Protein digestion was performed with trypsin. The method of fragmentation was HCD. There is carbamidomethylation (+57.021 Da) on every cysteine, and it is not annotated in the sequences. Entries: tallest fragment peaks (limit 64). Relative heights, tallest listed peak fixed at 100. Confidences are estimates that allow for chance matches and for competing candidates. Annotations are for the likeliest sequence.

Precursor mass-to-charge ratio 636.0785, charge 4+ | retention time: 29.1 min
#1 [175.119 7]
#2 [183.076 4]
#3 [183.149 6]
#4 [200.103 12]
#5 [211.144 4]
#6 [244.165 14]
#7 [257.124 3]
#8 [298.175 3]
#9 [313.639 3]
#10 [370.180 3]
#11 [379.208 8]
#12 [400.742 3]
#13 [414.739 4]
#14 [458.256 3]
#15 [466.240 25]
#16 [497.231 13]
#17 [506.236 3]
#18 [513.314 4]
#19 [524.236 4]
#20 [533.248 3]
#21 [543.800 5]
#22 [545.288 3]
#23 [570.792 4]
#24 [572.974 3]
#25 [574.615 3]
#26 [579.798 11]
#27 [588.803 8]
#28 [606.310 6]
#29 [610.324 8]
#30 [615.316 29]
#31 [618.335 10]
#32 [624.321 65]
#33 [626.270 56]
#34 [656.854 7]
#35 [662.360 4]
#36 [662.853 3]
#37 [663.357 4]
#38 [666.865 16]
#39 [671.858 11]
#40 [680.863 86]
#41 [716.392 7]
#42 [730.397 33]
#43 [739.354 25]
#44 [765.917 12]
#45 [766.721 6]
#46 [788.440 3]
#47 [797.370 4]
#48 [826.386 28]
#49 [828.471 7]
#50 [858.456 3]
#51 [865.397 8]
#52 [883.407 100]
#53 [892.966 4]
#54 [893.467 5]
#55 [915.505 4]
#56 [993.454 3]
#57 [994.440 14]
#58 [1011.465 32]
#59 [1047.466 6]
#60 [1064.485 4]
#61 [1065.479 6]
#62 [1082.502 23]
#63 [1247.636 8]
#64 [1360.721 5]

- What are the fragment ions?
  175.119 (y1 +R) | 379.208 (y3 +GF) | 466.240 (y4 +S) | 626.270 (y5 +C) | 313.639 (y5(2+)) | 739.354 (y6 +L) | 370.180 (y6(2+)) | 826.386 (y7 +S) | 883.407 (y8 +G) | 1011.465 (y9 +Q) | 506.236 (y9(2+)) | 1082.502 (y10 +A) | 618.335 (b5) | 828.471 (b7 +PL) | 414.739 (b7(2+)) | 915.505 (b8 +S) | 458.256 (b8(2+)) | 545.288 (b10(2+) +SS) | 588.803 (b11(2+) +S) | 1247.636 (b12 +A) | 624.321 (b12(2+)) | 1360.721 (b13 +L) | 680.863 (b13(2+)) | 730.397 (b14(2+) +V) | 765.917 (b15(2+) +A) | 858.456 (b17(2+) +QG) | 865.397 (y8-H2O) | 993.454 (y9-H2O) | 994.440 (y9-NH3) | 497.231 (y9-H2O(2+)) | 1064.485 (y10-H2O) | 1065.479 (y10-NH3) | 579.798 (b11-H2O(2+)) | 615.316 (b12-H2O(2+)) | 671.858 (b13-H2O(2+)) | 892.966 (b18-H2O(2+)) | 183.149 (internal PL-CO) | 200.103 (internal AQ) | 211.144 (internal PL) | 257.124 (internal AQG) | 298.175 (internal PLS) | 893.467 (b18-H2O(2+) isotope)

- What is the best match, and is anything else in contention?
  GRKFEPLSSSSALVAQGSLCSGFR
Confidence in the match: 99%

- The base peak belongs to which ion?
  The ion y8 gives the peak at m/z 883.407; it corresponds to the last 8 residues (GSLCSGFR), charge 1+.

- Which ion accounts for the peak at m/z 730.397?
  Peak at m/z 730.397, assigned b14(2+): the first 14 residues (GRKFEPLSSSSALV), charge 2+.

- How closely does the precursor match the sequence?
  Calculated m/z: 636.0774; error: +1.7 ppm.

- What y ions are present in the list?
  y1, y3, y4, y5, y6, y7, y8, y9 and y10.